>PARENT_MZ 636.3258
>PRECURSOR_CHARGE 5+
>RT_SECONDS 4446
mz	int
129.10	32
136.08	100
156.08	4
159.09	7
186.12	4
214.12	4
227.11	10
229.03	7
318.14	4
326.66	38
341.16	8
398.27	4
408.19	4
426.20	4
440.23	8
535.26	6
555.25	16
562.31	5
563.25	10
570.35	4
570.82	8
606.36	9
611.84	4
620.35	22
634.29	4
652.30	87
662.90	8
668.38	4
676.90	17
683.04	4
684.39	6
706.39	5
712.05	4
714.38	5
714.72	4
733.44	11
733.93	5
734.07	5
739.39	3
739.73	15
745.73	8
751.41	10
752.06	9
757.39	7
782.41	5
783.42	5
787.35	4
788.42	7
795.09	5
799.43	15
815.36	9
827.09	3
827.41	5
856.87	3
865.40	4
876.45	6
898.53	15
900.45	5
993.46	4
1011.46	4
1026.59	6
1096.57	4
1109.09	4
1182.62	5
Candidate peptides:
1) KLGVTANDVKNVIIWGNHSSTQYPDVNHA, 99%
PTMs: none
Chemical formula: C140H217N41O44
Mass error: -2.4 ppm
Matched intensity: 68%
Backbone bonds with an ion: 18 of 28
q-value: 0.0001
Protein: Malate dehydrogenase, cytoplasmic (MDH1, P40925)
Protein's organism: Homo sapiens
Observed mass: 3176.593 Da
Order taken from the database: K1-V4, T5-A6, V9-K10, W15-S19, H28-A29
Interpreted peaks: 136.08 = immonium Y, 159.09 = immonium W, 186.12 = internal-NV-28, 214.12 = internal-NV, 227.11 = y2, 318.14 = y6-17(2+), 326.66 = y6(2+), 341.16 = y3, 398.27 = b4, 408.19 = y7(2+), 426.20 = internal-PDVN, 440.23 = y4, 555.25 = y5, 562.31 = b11-17(2+), 570.35 = b6, 570.82 = b11(2+), 611.84 = b12-17(2+), 620.35 = b12(2+), 634.29 = y6-18, 652.30 = y6, 668.38 = b13-17(2+), 676.90 = b13(2+), 683.04 = b19(3+), 684.39 = b7, 712.05 = b20(3+), 733.44 = b14(2+), 745.73 = b21(3+), 782.41 = b8-17, 788.42 = b22(3+), 799.43 = b8, 815.36 = y7, 856.87 = y15(2+), 1026.59 = b10, 1109.09 = b21-18(2+)

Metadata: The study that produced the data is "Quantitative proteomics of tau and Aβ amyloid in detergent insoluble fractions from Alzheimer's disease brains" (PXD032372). The sample analysed here came from Homo sapiens. Experimental condition: material: frontal cortex; clinical group: Alzheimer's disease. Enzyme: Lys-N. Peptides were fragmented with HCD and the spectra were recorded on Orbitrap Eclipse.